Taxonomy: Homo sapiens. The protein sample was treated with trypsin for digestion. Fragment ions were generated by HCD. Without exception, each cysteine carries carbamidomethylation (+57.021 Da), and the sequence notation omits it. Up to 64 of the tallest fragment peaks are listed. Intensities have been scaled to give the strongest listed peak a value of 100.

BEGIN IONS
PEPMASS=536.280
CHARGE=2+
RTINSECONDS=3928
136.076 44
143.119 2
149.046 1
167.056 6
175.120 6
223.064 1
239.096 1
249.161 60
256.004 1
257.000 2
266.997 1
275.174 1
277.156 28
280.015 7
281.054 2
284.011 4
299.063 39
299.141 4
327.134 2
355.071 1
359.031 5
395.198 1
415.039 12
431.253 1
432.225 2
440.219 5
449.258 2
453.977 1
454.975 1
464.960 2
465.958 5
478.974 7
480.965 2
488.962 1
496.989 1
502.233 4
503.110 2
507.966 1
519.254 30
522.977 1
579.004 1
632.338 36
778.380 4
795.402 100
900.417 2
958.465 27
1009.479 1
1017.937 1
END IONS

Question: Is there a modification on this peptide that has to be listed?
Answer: No modification to report.

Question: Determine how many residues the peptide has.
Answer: Peptide length = 8 residues.

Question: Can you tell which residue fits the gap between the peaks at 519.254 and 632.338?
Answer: Taking the difference yields 113.084, in agreement with leucine or isoleucine (L/I), residue mass 113.084.

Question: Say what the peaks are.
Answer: 175.120 = y1, 432.225 = y3, 519.254 = y4, 632.338 = y5, 795.402 = y6, 958.465 = y7, 277.156 = b2, 440.219 = b3, 502.233 = y4-NH3, 778.380 = y6-NH3, 249.161 = a2, 299.141 = internal YY-CO, 327.134 = internal YY, 136.076 = imm. Y

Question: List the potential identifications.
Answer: IYYLSQER, 0.99

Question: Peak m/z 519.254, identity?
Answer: m/z: 519.254 | Ion: y4 | Description: the last 4 residues (SQER), charge 1+

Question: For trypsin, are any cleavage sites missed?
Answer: None present.